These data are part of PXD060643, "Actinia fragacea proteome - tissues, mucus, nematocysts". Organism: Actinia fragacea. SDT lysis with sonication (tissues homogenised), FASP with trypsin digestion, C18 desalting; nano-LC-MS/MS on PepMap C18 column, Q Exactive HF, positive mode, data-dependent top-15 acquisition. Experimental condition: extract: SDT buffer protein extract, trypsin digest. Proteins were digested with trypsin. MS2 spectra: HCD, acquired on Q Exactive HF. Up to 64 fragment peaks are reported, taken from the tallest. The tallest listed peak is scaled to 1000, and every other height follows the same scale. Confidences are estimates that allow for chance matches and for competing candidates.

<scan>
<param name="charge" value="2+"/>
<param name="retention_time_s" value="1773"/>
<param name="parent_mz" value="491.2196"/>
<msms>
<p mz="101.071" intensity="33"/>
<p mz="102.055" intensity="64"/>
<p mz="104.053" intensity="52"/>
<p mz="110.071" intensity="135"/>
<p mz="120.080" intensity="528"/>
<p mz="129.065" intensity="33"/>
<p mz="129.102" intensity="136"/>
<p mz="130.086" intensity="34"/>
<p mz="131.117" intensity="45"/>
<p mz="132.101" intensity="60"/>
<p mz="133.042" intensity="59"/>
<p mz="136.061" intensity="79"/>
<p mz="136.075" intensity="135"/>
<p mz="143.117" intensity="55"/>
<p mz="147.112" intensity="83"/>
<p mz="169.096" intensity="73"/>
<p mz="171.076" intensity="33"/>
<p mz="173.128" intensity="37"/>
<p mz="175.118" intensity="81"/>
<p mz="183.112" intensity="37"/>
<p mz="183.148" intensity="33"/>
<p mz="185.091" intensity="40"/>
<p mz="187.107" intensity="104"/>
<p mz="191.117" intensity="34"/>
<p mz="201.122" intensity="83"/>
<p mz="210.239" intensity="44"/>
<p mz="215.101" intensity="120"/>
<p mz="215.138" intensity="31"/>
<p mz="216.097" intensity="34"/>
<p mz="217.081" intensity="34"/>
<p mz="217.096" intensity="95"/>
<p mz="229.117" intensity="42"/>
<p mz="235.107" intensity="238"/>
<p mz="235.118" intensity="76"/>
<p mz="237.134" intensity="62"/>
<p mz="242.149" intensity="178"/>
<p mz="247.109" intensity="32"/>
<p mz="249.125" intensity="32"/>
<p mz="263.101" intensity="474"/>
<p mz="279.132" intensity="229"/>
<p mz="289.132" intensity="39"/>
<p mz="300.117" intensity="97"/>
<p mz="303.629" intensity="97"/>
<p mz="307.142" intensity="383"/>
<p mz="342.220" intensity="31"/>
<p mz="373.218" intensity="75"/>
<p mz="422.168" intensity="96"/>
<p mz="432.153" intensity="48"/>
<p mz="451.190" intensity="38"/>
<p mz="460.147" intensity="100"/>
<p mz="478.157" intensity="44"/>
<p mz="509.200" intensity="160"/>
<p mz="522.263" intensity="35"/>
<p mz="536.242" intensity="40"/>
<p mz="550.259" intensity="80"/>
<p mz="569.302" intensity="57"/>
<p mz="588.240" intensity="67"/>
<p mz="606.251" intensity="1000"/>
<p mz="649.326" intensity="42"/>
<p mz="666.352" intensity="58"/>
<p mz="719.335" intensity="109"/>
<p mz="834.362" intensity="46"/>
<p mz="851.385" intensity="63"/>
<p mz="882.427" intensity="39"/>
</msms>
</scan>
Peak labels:
  606.251 y5
  120.080 F immonium
  263.101 b2
  307.142 y2
  235.107 a2
  509.200 y4
  129.102 y1-H2O
  719.335 y6
  460.147 int(PSDC(cam))
  300.117 int(PSD)
  303.629 y5^2+
  422.168 y3
  147.112 y1
  201.122 int(DI-CO)
  588.240 y5-H2O
  133.042 C(cam) immonium
  834.362 y7
  229.117 int(DI)
  185.091 int(PS)
  289.132 y2-H2O
  130.086 y1-NH3
Putative peptide: FDIPSDC(cam)K
Match confidence: secure, 99%
Formula: C42H64N10O15S
Calculated monoisotopic mass: 980.4273 Da
Precursor mass error: -2.7 ppm
Source protein: Uncharacterized protein LOC116296513 (LOC116296513, A0A6P8HYD3)
Protein positions: 28-35
Neutral mass: 980.425 Da
Residues the ladder does not order: none